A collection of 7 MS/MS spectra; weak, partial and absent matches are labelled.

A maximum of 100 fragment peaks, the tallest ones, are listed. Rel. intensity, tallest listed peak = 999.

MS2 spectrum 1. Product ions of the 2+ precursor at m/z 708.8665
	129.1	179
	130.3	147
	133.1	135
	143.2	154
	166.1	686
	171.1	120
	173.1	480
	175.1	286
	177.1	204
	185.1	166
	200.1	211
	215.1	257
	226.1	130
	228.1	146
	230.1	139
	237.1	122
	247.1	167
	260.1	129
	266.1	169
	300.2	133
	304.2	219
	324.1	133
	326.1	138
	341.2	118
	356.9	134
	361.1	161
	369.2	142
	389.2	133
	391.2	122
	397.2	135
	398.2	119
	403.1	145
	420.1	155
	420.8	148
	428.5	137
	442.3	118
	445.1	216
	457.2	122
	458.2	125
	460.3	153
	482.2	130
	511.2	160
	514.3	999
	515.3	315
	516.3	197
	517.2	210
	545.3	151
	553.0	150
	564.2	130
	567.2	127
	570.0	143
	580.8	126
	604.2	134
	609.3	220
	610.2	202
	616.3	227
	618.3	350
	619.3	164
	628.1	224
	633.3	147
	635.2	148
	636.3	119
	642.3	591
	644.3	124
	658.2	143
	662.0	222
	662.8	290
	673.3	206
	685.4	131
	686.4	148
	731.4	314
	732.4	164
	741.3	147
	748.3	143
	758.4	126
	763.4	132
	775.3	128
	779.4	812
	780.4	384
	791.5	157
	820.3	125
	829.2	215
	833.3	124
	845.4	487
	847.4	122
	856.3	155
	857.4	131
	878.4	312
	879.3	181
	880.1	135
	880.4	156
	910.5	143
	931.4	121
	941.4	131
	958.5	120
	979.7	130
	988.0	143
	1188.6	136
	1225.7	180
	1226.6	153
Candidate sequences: unassigned

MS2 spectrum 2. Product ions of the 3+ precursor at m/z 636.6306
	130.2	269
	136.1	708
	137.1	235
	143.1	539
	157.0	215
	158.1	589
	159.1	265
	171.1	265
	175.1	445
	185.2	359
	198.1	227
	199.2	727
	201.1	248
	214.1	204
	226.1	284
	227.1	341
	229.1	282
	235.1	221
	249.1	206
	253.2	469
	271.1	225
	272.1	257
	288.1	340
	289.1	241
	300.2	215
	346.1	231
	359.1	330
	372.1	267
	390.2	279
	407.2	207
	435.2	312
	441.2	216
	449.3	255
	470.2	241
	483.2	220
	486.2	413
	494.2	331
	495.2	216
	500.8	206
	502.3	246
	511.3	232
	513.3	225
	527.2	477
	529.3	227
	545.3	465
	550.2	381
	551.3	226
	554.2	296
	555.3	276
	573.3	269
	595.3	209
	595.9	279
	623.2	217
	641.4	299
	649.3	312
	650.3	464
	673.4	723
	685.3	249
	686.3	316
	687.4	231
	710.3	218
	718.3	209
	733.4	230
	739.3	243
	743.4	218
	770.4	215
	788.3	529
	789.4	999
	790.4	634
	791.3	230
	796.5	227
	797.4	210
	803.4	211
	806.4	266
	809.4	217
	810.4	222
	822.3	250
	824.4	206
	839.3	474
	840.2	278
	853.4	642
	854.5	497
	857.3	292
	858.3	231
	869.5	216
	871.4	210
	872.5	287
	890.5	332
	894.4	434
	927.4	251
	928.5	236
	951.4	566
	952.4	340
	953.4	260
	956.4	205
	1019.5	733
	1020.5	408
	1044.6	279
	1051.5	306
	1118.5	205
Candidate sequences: not identified

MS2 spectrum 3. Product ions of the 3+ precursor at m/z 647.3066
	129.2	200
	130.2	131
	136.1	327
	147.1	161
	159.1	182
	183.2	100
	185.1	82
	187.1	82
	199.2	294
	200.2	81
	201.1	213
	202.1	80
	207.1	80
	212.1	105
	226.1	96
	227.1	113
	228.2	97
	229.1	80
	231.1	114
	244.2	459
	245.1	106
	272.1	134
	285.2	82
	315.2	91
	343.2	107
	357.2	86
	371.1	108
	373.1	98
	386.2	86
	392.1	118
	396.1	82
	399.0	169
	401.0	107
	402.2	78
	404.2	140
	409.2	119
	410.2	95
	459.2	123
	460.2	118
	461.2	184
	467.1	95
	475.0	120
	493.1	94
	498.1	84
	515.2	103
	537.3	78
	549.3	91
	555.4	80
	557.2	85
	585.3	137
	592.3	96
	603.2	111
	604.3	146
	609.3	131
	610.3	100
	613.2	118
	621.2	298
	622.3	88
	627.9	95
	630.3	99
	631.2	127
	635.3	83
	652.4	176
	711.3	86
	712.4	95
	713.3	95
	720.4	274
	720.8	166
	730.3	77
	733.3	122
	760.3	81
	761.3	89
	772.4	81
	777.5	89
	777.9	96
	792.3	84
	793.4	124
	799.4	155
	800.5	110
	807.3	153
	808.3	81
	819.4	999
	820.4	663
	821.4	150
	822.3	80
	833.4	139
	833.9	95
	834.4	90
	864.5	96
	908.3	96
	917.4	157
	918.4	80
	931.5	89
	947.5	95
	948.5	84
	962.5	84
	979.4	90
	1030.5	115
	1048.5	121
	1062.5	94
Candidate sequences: no reliable match

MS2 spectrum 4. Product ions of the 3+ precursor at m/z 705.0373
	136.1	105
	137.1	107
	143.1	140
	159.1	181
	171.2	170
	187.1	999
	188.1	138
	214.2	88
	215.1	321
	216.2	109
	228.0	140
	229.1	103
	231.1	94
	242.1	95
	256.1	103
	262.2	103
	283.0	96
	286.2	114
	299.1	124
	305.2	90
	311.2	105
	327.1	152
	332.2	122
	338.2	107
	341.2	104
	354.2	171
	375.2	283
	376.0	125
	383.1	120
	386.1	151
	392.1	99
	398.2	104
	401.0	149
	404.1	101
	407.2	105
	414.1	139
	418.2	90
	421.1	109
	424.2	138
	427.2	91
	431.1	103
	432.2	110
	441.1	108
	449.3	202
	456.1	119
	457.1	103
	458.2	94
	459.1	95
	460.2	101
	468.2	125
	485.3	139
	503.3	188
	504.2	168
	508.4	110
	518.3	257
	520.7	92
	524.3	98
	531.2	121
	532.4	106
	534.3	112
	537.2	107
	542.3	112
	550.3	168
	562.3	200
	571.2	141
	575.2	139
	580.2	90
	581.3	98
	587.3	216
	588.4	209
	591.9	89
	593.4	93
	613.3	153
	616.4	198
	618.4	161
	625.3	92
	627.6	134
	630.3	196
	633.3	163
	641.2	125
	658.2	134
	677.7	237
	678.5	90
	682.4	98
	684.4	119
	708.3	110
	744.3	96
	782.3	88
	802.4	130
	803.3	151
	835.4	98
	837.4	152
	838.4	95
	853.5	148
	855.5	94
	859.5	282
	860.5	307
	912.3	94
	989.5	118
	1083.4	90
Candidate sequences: no confident match

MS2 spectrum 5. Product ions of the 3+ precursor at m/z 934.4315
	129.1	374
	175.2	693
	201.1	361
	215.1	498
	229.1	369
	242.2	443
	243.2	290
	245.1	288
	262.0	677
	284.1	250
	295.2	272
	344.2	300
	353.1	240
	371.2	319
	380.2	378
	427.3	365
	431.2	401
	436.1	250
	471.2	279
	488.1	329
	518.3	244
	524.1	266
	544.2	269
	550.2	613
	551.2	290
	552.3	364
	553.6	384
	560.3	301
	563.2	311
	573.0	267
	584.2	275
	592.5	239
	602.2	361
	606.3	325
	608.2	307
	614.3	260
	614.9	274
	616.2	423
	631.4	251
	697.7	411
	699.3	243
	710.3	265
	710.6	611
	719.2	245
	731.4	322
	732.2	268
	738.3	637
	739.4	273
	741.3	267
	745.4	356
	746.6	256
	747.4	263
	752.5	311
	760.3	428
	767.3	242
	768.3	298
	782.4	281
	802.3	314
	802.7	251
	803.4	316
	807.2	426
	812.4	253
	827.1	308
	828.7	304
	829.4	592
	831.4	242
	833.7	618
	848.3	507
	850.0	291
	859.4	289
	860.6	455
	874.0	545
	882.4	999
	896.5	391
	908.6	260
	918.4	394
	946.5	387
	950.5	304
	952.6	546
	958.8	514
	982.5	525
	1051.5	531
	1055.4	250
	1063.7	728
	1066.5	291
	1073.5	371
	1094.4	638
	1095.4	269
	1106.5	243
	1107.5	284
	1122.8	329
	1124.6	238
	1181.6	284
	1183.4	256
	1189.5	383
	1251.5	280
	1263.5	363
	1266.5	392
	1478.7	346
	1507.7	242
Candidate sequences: no peptide assigned

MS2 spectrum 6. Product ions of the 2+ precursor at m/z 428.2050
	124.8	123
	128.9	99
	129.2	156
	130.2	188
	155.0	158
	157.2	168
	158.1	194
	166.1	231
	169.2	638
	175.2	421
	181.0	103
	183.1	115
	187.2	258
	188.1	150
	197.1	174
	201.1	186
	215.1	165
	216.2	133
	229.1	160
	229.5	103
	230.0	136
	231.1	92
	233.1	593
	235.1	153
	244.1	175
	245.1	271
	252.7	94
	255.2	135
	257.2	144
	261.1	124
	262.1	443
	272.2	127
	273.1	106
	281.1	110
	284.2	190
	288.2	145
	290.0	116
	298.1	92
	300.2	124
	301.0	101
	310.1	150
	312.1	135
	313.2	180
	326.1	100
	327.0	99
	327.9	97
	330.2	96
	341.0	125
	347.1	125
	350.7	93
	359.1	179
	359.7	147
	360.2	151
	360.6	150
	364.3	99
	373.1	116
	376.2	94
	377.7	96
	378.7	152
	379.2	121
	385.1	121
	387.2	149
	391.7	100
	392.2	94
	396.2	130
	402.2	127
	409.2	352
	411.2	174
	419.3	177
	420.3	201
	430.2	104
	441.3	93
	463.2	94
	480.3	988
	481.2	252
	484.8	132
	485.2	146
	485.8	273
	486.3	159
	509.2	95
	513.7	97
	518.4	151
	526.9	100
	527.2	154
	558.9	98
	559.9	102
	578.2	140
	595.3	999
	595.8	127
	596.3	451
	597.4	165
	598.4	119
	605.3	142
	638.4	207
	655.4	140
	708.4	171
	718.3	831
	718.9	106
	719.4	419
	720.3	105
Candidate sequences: no peptide assigned

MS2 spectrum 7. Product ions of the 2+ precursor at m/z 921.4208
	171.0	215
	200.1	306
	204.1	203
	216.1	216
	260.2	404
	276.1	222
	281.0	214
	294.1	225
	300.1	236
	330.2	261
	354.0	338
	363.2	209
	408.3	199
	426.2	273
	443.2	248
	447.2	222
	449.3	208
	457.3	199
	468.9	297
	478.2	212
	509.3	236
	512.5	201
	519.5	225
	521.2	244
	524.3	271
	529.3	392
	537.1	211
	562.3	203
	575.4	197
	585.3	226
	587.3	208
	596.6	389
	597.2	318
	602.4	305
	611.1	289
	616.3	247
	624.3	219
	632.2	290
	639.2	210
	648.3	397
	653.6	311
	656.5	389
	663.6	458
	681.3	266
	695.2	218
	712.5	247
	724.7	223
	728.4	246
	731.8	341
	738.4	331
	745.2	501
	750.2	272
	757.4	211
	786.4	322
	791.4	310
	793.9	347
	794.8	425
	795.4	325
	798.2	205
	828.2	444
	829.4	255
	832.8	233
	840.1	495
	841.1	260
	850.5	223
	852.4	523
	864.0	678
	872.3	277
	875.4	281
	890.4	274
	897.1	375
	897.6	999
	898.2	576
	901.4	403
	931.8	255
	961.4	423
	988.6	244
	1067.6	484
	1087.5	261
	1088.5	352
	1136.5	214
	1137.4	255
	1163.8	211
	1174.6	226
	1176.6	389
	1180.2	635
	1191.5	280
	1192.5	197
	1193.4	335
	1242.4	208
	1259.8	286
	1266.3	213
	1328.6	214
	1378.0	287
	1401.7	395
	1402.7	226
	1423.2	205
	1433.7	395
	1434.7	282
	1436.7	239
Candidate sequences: not identified

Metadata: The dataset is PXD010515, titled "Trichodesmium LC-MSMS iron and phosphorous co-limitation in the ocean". The sample material stems from Trichodesmium erythraeum IMS101. Sample details: strain: IMS101. Cleaved with trypsin. The data come from Orbitrap Fusion. Fragment tolerance: 0.5 m/z.